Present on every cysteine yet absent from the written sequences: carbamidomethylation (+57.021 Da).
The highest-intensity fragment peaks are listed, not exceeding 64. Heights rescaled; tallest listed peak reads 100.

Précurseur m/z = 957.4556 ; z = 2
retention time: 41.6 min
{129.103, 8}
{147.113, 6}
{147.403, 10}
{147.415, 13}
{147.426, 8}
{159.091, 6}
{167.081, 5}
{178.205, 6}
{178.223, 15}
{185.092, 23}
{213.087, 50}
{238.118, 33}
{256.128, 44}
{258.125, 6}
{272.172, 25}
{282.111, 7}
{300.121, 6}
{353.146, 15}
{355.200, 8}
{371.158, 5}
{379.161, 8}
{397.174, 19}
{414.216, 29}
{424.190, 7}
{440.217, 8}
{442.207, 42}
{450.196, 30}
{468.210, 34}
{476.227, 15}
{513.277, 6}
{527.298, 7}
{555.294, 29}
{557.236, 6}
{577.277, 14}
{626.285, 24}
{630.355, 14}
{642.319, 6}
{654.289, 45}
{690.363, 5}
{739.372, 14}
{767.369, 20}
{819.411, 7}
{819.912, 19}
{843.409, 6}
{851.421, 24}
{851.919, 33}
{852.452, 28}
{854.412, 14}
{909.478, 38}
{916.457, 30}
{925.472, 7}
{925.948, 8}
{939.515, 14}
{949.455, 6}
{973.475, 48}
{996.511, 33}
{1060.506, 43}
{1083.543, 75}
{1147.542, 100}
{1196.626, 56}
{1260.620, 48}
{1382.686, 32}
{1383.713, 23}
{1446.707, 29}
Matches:
1. PDPSAWLSSGPELTGM(ox)PR (0.99)
Mods: oxidation on M16; Calculated monoisotopic mass: 1912.8989 Da; Precursor mass error: -1.2 ppm; Bond coverage: 13 of 17; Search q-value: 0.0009
Annotated peaks: y2 +PR (272.172) | y4 +GM(ox) (476.227) | y5 +T (577.277) | y6 +L (690.363) | y7 +E (819.411) | y8 +P (916.457) | y9 +G (973.475) | y10 +S (1060.506) | y11 +S (1147.542) | y12 +L (1260.620) | y13 +W (1446.707) | y16^2 +PSA (851.421) | b2 +PD (213.087) | b4 +PS (397.174) | b5 +A (468.210) | b6 +W (654.289) | b7 +L (767.369) | b8 +S (854.412) | y5-CH4SO (513.277) | y8-CH4SO (852.452) | y9-CH4SO (909.478) | y10-CH4SO (996.511) | y11-CH4SO (1083.543) | y12-CH4SO (1196.626) | b4-H2O (379.161) | b5-H2O (450.196) | a2 (185.092) | a5 (440.217) | a6 (626.285) | a7 (739.372) | internal PSA-H2O (238.118) | internal PSA (256.128) | internal AW (258.125) | internal DPS-H2O (282.111) | internal DPS (300.121) | internal DPSA (371.158) | internal PSAW (442.207) | internal PSAWL (555.294) | internal PSAWLS (642.319) | immonium W (159.091) | y16^2 13C (851.919)

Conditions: Sample details: run type: standard; material: synthetic tryptic peptide pool. Acquisition details: instrument Orbitrap Fusion ETD, fragmentation HCD. Source: synthetic peptides.